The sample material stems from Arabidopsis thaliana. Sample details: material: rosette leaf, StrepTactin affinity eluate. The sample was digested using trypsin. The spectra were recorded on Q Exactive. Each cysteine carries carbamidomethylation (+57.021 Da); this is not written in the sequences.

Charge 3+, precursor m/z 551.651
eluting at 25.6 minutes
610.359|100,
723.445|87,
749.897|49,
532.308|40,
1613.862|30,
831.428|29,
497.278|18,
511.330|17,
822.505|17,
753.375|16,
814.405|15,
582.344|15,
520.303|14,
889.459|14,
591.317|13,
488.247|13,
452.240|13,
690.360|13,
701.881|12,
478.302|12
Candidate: KGVPDIIVNNAGTINK (probable, 90%)
Chemical formula: C72H125N21O23
Theoretical neutral mass: 1651.9257 Da
Matched intensity: 57%
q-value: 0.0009
Observed mass: 1651.931 Da
Peaks accounted for:
532.31,y5
831.43,y8 +NNA
497.28,b5
610.36,b6 +I
723.45,b7 +I
822.51,b8 +V
814.41,y8-NH3